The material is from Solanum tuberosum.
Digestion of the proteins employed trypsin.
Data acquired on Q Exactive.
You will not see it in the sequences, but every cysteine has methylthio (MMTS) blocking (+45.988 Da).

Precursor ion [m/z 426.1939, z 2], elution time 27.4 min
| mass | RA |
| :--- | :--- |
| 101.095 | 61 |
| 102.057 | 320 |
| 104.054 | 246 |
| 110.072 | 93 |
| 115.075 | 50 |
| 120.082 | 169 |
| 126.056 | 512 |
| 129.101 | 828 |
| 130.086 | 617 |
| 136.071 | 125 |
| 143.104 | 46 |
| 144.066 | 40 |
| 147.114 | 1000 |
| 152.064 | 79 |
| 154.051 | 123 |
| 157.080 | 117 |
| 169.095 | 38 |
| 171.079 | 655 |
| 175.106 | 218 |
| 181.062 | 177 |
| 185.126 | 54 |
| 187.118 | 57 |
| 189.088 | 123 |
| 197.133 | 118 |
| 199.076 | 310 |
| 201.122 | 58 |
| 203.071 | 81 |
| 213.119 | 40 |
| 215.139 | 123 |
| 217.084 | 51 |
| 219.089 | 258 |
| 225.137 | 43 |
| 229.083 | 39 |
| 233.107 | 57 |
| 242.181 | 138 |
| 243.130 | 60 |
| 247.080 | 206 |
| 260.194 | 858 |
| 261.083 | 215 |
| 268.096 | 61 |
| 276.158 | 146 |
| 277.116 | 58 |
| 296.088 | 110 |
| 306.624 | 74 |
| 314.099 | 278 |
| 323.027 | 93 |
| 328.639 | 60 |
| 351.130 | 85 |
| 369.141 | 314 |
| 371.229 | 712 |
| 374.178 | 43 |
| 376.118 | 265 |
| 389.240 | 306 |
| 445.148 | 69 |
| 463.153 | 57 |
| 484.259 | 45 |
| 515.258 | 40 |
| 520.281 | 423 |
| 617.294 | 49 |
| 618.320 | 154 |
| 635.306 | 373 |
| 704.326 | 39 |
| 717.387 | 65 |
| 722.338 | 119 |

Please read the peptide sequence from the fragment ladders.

Precursor neutral mass is 850.373 Da (m/z 426.1939, charge state 2+).

y ions read from the C-terminal end; the starting point is water plus a proton (19.018):
y1 147.114: +128.096 = K
y2 260.194: +113.080 = L/I
y3 389.240: +129.046 = E
y4 520.281: +131.041 = M
y5 635.306: +115.025 = D
y6 722.338: +87.032 = S
MH+ minus the last y ion: 129.04 = E

The b-ion series, read from the N-terminus, with a start of 1.007 (one proton):
b2 217.084: +216.077 = tentatively D + T, or E + S, order unknown
b4 463.153: +246.069 = tentatively C(+45.99) + P, or D + M, order unknown
What remains between the final b ion and the whole peptide (MH+, less water)? 370.22 = a stretch of undetermined residues

The assignment is ESDMELK, and calculation gives its mass as 850.374 Da. Note that the steps do not separate L from I.

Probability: 0.99
Peak labels: 147.11 y1+; 260.19 y2+; 389.24 y3+; 520.28 y4+; 635.31 y5+; 722.34 y6+; 217.08 b2+; 463.15 b4+; 129.10 y1-H2O+; 130.09 y1-NH3+; 371.23 y3-H2O+; 617.29 y5-H2O+; 704.33 y6-H2O+; 314.10 b3-H2O+; 102.06 a1+; 189.09 a2+; 374.18 internal MEL; 376.12 internal DME; 104.05 immonium M